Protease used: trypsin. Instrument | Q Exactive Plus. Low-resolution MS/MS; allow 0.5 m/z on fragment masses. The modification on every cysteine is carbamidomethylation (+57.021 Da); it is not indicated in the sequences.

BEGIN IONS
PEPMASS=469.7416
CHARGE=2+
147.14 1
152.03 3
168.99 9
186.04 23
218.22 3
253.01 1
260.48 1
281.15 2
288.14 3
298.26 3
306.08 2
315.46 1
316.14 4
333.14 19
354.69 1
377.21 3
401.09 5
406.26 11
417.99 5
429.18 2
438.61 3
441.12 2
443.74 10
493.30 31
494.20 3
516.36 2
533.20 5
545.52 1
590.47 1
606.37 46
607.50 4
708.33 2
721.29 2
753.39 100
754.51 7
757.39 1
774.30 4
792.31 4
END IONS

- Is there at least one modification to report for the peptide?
  None.

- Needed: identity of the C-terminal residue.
  It is lysine (K).

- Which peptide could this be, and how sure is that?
  GQFISGMAK - secure

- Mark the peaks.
  753.39: y7
606.37: y6
493.30: y5
186.04: b2
333.14: b3
406.26: y4
168.99: b2-NH3
754.51: y7 13C
533.20: b5
316.14: b3-NH3
792.31: b8
774.30: b8-H2O
607.50: y6 13C
494.20: y5 13C
218.22: y2
377.21: y7(2+)
429.18: b4-NH3
147.14: y1